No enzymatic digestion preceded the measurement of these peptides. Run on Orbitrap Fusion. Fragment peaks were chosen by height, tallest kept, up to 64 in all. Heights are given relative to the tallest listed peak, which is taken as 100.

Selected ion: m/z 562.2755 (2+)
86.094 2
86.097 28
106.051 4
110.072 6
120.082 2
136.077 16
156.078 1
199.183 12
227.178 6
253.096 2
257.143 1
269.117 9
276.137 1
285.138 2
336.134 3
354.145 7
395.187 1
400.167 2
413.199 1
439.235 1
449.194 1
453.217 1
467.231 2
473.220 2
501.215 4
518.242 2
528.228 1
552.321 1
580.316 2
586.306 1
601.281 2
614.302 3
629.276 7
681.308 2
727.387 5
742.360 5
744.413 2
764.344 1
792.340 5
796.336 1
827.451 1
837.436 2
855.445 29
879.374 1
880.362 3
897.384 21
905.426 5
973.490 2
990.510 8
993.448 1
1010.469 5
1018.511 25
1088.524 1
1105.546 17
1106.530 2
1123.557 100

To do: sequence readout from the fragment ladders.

At charge 2+, a precursor m/z of 562.2755 gives a neutral mass of 1122.536 Da.

y series, reading in from the C-terminus, initial value water plus a proton (19.018):
y1 106.051: +87.033 = S
y2 269.117: +163.066 = Y
y? 681.308: +412.191 = a stretch that the mass alone does not identify
y? 796.336: +115.028 = D
y? 897.384: +101.048 = T
y? 1010.469: +113.085 = L/I
Taking the last y ion from MH+ leaves 113.07 = L/I

The b ladder begins at 1.007 (a proton) and is read from the N-terminus:
b2 227.178: +226.171 = tentatively L/I + L/I
b? 580.316: +353.138 = a stretch that the mass alone does not identify
b? 727.387: +147.071 = F
b? 855.445: +128.058 = Q
b? 1018.511: +163.066 = Y
Whole peptide (MH+, less water) minus the last b ion: 87.02 = S

b 580.316 plus y 681.308 differs from the neutral mass plus two protons by 137.07 = H

For the matched peptide, ILTDHFQYS, the calculated mass is 1122.535 Da. Caveat: nothing in these steps tells L from I.

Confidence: confident
Peaks accounted for: 86.097: imm(L/I), 106.051: y1, 110.072: imm(H), 120.082: imm(F), 136.077: imm(Y), 199.183: a2, 227.178: b2, 253.096: int DH, 257.143: int HF-CO, 269.117: y2, 276.137: int FQ, 285.138: int HF, 336.134: int TDH-H2O, 354.145: int TDH, 400.167: int DHF, 413.199: int HFQ, 449.194: y7++, 467.231: int LTDH, 501.215: int TDHF, 528.228: int DHFQ, 552.321: a5, 580.316: b5, 681.308: y5, 727.387: b6, 796.336: y6, 827.451: a7, 837.436: b7-H2O, 855.445: b7, 879.374: y7-H2O, 880.362: y7-NH3, 897.384: y7, 990.510: a8, 993.448: y8-NH3, 1010.469: y8, 1018.511: b8, 1123.557: prec